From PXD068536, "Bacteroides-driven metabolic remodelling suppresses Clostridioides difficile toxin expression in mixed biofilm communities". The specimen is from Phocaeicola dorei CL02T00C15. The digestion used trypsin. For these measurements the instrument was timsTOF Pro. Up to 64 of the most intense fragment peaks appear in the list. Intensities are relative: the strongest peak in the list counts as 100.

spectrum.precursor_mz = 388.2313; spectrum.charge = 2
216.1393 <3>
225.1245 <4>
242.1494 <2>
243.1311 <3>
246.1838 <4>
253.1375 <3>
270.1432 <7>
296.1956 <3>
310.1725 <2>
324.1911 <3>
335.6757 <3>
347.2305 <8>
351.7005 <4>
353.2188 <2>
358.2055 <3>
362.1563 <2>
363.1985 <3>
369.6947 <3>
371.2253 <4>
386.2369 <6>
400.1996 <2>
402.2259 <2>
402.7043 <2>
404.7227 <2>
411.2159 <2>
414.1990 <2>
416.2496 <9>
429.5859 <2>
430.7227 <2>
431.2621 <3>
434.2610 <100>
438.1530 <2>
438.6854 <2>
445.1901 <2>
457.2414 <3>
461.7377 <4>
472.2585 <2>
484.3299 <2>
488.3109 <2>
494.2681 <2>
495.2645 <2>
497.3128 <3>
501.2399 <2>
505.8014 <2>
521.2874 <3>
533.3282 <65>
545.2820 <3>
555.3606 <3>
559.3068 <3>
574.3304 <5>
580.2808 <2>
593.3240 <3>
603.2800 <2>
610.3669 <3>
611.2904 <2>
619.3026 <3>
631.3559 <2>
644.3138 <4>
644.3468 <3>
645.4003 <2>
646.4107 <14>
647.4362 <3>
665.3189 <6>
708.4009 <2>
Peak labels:
- y2, 246.18
- y3, 347.23
- y4, 434.26
- y5, 533.33
- y6, 646.41
- b2, 243.13
- y4-H2O, 416.25
- b2-H2O, 225.12
- b3-H2O, 324.19
- b4-H2O, 411.22
Proposed sequence: ELVSTVK
Assignment confidence: 0.99
Modified residues: none | Elemental formula: C34H62N8O12 | Monoisotopic mass: 774.4487 Da | Precursor mass error: -0.9 ppm